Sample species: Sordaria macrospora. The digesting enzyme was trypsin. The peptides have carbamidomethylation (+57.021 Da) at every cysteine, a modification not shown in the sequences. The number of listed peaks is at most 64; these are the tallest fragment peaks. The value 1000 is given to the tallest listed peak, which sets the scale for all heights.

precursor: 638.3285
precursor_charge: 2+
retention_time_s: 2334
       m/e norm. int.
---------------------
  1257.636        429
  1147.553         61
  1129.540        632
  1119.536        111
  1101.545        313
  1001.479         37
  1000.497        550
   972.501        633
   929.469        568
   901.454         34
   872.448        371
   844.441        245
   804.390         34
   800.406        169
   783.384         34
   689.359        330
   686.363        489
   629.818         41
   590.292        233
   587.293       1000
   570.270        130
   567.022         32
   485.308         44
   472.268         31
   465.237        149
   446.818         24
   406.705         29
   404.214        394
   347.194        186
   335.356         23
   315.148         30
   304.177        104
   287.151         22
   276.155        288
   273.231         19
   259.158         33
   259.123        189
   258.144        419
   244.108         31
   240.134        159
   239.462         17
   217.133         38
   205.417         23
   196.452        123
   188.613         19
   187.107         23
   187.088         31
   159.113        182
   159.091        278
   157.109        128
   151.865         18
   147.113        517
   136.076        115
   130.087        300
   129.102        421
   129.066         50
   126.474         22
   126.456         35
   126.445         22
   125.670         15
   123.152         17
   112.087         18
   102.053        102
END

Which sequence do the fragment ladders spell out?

Charge 2+ and m/z 638.3285 put the neutral mass of the precursor at 1274.642 Da.

Starting from water plus a proton (19.018), the y series reads from the C-terminus:
y1 147.113: +128.095 = K
y2 276.155: +129.042 = E
y3 347.194: +71.039 = A
y4 404.214: +57.020 = G
y5 590.292: +186.078 = W
y6 689.359: +99.067 = V
y7 804.390: +115.031 = D
y 1119.536: +315.146 = an unread stretch
From the last y ion to the intact peptide (MH+): 156.11 = R

b ions read from the N-terminal end; the starting point is a proton (1.007):
b2 304.177: +303.170 = a gap that may be F + R (this step gives no order)
b4 472.268: +168.091 = a gap that may be A + P (this step gives no order)
b5 587.293: +115.025 = D
b6 686.363: +99.070 = V
b7 872.448: +186.085 = W
b8 929.469: +57.021 = G
b9 1000.497: +71.028 = A
b10 1129.540: +129.043 = E
(MH+ - H2O) less the final b ion: 128.10 = K

Across the two ladders, b 304.177 to the complement of y 1119.536: 147.06 = F

Reading, N- to C-terminus: RF(168.091 Da)DVWGAEK (unresolved stretches are given as masses).

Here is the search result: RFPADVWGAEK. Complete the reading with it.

Gap 168.091 -> PA (168.090)
Whole peptide: calculated 1274.641 Da, measured 1274.642.

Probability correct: 99%
Annotated peaks:
587.29	b(5)
972.50	a(9)
1129.54	b(10)
929.47	b(8)
1000.50	b(9)
147.11	y(1)
686.36	b(6)
129.10	y(1)-H2O
258.14	y(2)-H2O
404.21	y(4)
872.45	b(7)
689.36	y(6)
1101.55	y(10)-H2O
130.09	y(1)-NH3
276.16	y(2)
159.09	immonium W
844.44	a(7)
590.29	y(5)
347.19	y(3)
465.24	b(8)++
570.27	b(5)-NH3
1119.54	y(10)
304.18	b(2)
129.07	GA internal
629.82	precursor-NH3++
804.39	y(7)
244.11	WG internal
472.27	b(4)
315.15	WGA internal
287.15	b(2)-NH3
112.09	immonium R-NH3